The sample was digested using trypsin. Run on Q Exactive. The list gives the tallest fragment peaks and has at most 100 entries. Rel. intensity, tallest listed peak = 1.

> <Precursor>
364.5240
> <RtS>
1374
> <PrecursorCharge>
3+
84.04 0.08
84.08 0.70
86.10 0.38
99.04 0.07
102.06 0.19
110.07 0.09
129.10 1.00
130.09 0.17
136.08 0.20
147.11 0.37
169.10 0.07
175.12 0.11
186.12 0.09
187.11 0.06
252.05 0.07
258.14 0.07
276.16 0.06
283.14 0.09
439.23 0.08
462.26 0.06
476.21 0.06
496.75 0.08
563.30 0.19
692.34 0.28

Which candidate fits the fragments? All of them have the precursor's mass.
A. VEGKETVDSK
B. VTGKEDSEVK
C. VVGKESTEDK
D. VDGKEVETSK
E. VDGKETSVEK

It is E, VDGKETSVEK.

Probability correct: 99%
Annotated peaks: y1 = 147.11; y2 = 276.16; y4 = 462.26; y5 = 563.30; y6 = 692.34; y8(2+) = 439.23; y9(2+) = 496.75; y1-H2O = 129.10; y1-NH3 = 130.09; y2-H2O = 258.14; a2 = 187.11; immonium E-H2O = 84.04; immonium K-NH3 = 84.08; immonium E = 102.06